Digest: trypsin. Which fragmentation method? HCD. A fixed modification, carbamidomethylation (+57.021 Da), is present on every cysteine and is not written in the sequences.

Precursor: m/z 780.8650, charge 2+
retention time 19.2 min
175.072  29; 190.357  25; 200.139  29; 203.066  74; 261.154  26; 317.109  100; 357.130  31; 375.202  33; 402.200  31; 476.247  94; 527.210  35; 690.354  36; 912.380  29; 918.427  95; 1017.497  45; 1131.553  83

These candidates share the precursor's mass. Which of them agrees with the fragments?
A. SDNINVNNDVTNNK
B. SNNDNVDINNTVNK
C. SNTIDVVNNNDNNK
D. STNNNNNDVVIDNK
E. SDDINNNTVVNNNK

Result: A, SDNINVNNDVTNNK.

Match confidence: confident, 99%
Matched peaks: a2 = 175.072 | b2 = 203.066 | y2 = 261.154 | b3 = 317.109 | y3 = 375.202 | y4 = 476.247 | b5-NH3 = 527.210 | y8 = 918.427 | y9 = 1017.497 | y10 = 1131.553